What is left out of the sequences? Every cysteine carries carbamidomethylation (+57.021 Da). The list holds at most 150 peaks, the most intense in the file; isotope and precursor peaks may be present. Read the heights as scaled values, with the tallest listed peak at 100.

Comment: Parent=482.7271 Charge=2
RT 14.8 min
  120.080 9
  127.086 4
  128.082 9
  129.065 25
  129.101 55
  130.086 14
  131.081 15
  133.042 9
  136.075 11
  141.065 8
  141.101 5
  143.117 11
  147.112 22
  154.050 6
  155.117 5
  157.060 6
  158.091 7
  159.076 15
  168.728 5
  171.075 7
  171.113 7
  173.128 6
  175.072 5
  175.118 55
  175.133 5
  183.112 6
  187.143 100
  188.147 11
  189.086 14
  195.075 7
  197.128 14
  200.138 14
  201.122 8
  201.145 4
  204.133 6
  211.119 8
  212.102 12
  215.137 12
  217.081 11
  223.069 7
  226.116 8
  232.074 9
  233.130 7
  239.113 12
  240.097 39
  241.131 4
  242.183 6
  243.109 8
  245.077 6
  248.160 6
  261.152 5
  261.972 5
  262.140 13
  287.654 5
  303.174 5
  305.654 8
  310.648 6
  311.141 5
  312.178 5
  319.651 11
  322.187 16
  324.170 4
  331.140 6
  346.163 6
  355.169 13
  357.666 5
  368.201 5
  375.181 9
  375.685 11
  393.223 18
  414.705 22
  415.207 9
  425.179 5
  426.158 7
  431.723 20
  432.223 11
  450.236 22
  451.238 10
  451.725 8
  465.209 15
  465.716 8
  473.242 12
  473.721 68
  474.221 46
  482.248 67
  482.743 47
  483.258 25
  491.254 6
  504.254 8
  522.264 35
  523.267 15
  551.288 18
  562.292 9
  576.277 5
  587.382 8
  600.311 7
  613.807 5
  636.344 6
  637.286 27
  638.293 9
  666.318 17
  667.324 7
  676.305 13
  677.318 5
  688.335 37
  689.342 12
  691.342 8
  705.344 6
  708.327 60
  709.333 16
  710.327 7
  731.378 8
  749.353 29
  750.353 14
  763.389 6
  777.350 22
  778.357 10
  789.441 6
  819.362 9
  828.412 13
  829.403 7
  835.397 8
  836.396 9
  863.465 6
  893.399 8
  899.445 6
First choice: QQADEAFR (0.99)
Modified residues: none
Calculated monoisotopic mass: 963.4410 Da
Share of listed intensity explained: 27%
Cleavages seen: 7 of 7
Precursor neutral mass: 963.440 Da
Explained peaks: p-H2O++ (473.721) | y6 (708.327) | y1 (175.118) | p-H2O++ M+1 (474.221) | b2-NH3 (240.097) | y4 (522.264) | y5 (637.286) | y3 (393.223) | y2 (322.187) | y6 M+1 (709.333) | y4 M+1 (523.267) | b2-H2O (239.113) | y7 (836.396) | y7-NH3 (819.362) | y5 M+1 (638.293) | F immonium (120.080) | y4-H2O (504.254) | b4-NH3 (426.158) | y1-NH3 (158.091) | b4-H2O (425.179)

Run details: Origin (species): Caenorhabditis elegans. The sample: material: embryos; treatment: heat stress (26 °C); extract: GFP-Trap immunoprecipitation. Digestion: trypsin. Setup: Orbitrap Exploris 480, HCD.